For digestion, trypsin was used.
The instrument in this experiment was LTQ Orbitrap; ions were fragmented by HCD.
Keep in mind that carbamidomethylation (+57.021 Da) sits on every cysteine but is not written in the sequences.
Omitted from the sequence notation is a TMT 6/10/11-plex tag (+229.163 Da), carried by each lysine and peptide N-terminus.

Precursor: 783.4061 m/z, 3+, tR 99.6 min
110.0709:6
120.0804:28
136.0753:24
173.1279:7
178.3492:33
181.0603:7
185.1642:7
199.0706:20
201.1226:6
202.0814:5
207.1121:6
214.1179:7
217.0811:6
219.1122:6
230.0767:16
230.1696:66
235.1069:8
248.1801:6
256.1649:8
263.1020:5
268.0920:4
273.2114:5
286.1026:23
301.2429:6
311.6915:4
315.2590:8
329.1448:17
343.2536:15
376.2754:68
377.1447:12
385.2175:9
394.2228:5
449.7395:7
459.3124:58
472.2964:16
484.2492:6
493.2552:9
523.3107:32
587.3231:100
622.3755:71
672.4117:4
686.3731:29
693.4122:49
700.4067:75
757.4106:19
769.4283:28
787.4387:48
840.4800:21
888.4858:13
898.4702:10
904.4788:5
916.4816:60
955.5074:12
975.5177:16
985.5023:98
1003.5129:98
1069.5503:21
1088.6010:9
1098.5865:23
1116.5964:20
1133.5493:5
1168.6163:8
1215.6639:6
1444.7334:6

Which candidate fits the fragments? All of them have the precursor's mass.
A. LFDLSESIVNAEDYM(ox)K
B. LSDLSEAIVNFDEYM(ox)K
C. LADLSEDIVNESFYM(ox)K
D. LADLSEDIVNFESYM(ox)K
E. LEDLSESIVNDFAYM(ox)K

Choice E, LEDLSESIVNDFAYM(ox)K.

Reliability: almost certain, 99%
Marked peaks:
376.2754: y_1+
523.3107: y_2+
686.3731: y_3+
757.4106: y_4+
904.4788: y_5+
1133.5493: y_7+
343.2536: b_1+
472.2964: b_2+
587.3231: b_3+
700.4067: b_4+
787.4387: b_5+
916.4816: b_6+
1003.5129: b_7+
1116.5964: b_8+
1215.6639: b_9+
1444.7334: b_11+
459.3124: y_2-CH4SO+
622.3755: y_3-CH4SO+
693.4122: y_4-CH4SO+
840.4800: y_5-CH4SO+
955.5074: y_6-CH4SO+
1069.5503: y_7-CH4SO+
1168.6163: y_8-CH4SO+
769.4283: b_5-H2O+
898.4702: b_6-H2O+
985.5023: b_7-H2O+
1098.5865: b_8-H2O+
315.2590: a_1+
672.4117: a_4+
888.4858: a_6+
975.5177: a_7+
1088.6010: a_8+
173.1279: internal LS-CO
199.0706: internal SE-H2O
201.1226: internal LS
202.0814: internal ND-CO
207.1121: internal AY-CO
214.1179: internal VN
217.0811: internal SE
219.1122: internal FA
230.0767: internal ND
235.1069: internal AY
263.1020: internal DF
329.1448: internal VND
377.1447: internal NDF
120.0804: F immonium
136.0753: Y immonium
230.1696: cleaved tag